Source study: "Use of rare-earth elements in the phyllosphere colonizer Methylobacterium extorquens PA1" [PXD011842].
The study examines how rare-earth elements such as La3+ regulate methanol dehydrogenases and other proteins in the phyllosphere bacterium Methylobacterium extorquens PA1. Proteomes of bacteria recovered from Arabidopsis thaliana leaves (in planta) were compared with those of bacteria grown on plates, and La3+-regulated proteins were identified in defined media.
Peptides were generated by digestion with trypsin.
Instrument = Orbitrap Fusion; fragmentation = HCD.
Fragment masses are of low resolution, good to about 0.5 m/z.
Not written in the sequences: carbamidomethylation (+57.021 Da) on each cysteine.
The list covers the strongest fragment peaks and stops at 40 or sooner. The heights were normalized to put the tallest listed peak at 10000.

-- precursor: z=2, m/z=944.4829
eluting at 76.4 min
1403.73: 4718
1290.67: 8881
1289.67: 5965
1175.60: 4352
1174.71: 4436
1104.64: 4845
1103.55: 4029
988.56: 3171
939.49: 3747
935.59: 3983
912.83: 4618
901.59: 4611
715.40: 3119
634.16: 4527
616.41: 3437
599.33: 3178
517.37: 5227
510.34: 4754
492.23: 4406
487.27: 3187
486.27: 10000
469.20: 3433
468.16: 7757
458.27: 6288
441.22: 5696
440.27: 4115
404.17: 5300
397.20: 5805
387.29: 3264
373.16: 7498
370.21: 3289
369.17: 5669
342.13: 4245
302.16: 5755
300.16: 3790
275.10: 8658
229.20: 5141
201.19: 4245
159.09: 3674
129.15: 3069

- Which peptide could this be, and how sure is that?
  ASVDLIDADSGEVVLEAGK
How sure: secure, 99%

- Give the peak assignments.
  y1-H2O (129.15) | b2 (159.09) | y3 (275.10) | b4 (373.16) | y4 (404.17) | b5 (486.27) | b5 M+1 (487.27) | y5 (517.37) | b6 (599.33) | y6 (616.41) | y7 (715.40) | y9 (901.59) | prec-H2O++ (935.59) | y10 (988.56) | y11 (1103.55) | y12 (1174.71) | y13 (1289.67)

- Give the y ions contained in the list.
  y3, y4, y5, y6, y7, y9, y10, y11, y12 and y13.

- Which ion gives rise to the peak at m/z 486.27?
  The peak at m/z 486.27 is b5: the first 5 residues (ASVDL), charge 1+.